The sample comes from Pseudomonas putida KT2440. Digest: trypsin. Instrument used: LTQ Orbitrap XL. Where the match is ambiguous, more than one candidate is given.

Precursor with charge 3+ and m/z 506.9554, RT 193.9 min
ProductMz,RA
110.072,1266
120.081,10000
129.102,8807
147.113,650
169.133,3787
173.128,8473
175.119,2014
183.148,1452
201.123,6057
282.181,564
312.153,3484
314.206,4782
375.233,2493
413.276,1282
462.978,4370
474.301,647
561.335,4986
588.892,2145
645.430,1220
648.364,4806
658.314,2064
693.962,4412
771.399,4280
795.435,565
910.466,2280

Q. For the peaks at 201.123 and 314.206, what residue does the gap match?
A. The spacing comes out at 113.083. That corresponds to leucine or isoleucine (L/I), residue mass 113.084.

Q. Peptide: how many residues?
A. A total of 14 residues.

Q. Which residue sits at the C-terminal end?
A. Arginine (R)

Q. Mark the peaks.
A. 175.12 y1 | 375.23 y3 | 474.30 y4 | 561.34 y5 | 648.36 y6 | 795.44 y7 | 910.47 y8 | 201.12 b2 | 314.21 b3 | 413.28 b4 | 173.13 a2 | 312.15 int. PVD | 120.08 immonium F

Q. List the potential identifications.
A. TVLVPVDFSSVSLR, confident

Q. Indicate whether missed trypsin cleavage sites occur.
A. None present.

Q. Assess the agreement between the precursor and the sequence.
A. The calculated m/z is 506.9557, so the error is -0.6 ppm.

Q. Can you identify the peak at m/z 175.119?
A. Ion y1 is the peak at m/z 175.119: the last residue (R), charge 1+.